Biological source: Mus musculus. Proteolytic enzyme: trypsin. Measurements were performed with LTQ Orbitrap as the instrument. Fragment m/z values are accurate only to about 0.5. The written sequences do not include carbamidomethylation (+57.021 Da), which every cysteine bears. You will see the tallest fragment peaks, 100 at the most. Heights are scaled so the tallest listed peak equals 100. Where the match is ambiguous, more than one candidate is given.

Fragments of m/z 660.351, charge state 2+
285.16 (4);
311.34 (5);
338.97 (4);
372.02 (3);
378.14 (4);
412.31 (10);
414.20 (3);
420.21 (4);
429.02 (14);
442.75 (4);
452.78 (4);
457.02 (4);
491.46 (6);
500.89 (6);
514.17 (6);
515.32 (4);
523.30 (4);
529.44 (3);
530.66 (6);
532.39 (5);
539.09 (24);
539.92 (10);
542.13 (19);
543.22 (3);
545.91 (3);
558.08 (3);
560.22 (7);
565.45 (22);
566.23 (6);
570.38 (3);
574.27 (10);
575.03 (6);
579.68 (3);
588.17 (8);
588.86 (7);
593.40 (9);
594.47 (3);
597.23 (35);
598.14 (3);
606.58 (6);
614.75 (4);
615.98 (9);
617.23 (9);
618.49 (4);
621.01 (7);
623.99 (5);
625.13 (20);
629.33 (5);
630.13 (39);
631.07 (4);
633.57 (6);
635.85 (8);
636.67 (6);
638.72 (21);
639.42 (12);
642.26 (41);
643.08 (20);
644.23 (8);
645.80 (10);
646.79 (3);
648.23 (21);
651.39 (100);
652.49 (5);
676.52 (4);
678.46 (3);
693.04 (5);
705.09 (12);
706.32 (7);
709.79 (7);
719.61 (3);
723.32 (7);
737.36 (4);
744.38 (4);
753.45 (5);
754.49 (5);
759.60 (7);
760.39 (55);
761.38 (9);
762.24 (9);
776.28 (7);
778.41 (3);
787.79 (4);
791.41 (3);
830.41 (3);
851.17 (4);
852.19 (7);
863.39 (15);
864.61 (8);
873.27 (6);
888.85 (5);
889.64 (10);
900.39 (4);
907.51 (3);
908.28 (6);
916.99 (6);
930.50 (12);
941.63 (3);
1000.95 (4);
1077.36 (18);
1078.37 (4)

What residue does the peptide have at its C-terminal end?
Lysine [K].

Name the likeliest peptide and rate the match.
EIFGLYGQTTGK[Label:13C(6)] (very high)

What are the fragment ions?
y4 (412.31), b4-H2O (429.02), b5-H2O (542.13), b5-H2O isotope (543.22), b5 (560.22), y6 (597.23), y6 isotope (598.14), p-H2O++ (651.39), b6 (723.32), y7 (760.39), y7 isotope (761.38), b8 (908.28), y9 (930.50), y10 (1077.36), y10 isotope (1078.37)

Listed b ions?
b5, b6 and b8.

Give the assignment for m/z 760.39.
m/z 760.39 is labelled y7, which refers to the last 7 residues (YGQTTGK), charge 1+.

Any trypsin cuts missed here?
Missed cleavages: none.